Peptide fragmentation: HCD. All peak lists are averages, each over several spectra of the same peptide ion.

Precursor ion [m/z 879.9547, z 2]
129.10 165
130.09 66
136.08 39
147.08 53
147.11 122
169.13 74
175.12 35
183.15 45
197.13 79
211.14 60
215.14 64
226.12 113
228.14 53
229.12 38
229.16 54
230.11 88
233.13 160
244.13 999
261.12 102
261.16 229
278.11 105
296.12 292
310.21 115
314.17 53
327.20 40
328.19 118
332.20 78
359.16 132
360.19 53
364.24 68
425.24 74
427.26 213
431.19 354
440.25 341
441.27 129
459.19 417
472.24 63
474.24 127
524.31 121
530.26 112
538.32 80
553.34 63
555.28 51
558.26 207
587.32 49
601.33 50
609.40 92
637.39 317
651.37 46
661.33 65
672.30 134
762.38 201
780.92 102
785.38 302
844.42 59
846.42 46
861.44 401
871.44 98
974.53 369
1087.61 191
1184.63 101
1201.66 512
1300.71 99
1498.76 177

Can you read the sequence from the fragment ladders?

Precursor m/z 879.9547, charge 2+, neutral mass 1757.895 Da.

y ladder from the C-terminus, baseline water + proton = 19.018:
y1 147.11: +128.09 = K
y2 261.16: +114.05 = N
y(n) 661.33: +400.17 = a gap of unknown composition
y(n) 762.38: +101.05 = T
y(n) 861.44: +99.06 = V
y(n) 974.53: +113.09 = L/I
y(n) 1087.61: +113.08 = L/I
y(n) 1201.66: +114.05 = N
y(n) 1300.71: +99.05 = V
Final y -> MH+: 458.19 = a gap of unknown composition

Series: b; read from: N-terminus; start: a proton (1.007):
b(n) 296.12: +295.11 = a gap of unknown composition
b(n) 459.19: +163.07 = Y
b(n) 558.26: +99.07 = V
b(n) 672.30: +114.04 = N
b(n) 785.38: +113.08 = L/I
b(n) 1498.76: +713.38 = a gap of unknown composition
From the last b ion up to MH+ less water: 242.13 = a gap consistent with E + L/I, or K + N

That gives [gap 295.11]YVNLLVT[gap 400.17]NK; these steps do not settle the rest. I and L are not distinguished.

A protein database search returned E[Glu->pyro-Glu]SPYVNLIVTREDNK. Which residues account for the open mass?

E[Glu->pyro-Glu]SP accounts for the 295.11 gap (calc. 295.117).
RED accounts for the 400.17 gap (calc. 400.171).
Its calculated mass is 1757.895 Da, and the precursor gives 1757.895.

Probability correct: 99%
Fragment assignments: y1-H2O+ at 129.10, y1-NH3+ at 130.09, imm(Y) at 136.08, y1+ at 147.11, internal-NL at 228.14, internal-PY-CO at 233.13, y2-NH3+ at 244.13, internal-PY at 261.12, y2+ at 261.16, b3-H2O+ at 278.11, b3+ at 296.12, internal-VNL at 327.20, y3-NH3+ at 359.16, internal-PYV at 360.19, a4+ at 431.19, b4+ at 459.19, internal-PYVN at 474.24, a5+ at 530.26, b5+ at 558.26, internal-PYVNL at 587.32, y10++ at 601.33, y5+ at 661.33, b6+ at 672.30, y6+ at 762.38, y13++ at 780.92, b7+ at 785.38, y7-NH3+ at 844.42, y7+ at 861.44, p-NH3++ at 871.44, y8+ at 974.53, y9+ at 1087.61, y10-NH3+ at 1184.63, y10+ at 1201.66, y11+ at 1300.71, b13+ at 1498.76